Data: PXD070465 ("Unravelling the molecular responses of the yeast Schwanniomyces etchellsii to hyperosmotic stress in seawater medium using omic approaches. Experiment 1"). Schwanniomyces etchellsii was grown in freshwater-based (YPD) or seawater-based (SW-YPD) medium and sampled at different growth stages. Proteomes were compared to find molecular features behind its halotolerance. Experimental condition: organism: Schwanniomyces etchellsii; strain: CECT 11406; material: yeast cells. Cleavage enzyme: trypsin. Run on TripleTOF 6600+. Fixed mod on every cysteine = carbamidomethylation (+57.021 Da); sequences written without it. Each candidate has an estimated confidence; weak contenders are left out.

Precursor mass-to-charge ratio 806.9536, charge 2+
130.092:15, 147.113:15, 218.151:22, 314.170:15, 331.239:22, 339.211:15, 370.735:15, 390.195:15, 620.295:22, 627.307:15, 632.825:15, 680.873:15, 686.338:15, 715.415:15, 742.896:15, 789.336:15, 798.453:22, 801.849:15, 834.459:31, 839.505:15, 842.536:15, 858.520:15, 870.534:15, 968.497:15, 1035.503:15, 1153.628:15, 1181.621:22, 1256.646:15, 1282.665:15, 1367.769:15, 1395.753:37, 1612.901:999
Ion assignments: y1 at 147.113; y2 at 218.151; y3 at 331.239; b9 at 968.497; b11 at 1181.621; b12 at 1282.665; b13 at 1395.753; b3-18 at 339.211; b12-18^2 at 632.825; a11 at 1153.628; p-17^2 at 798.453; p at 1612.901
Matches: {"SLRPGQTVENVTIAK": "good, 90%"}
Mods: none; Molecular formula: C69H121N21O23; Bonds covered: 5 of 14; Measured neutral mass: 1611.893 Da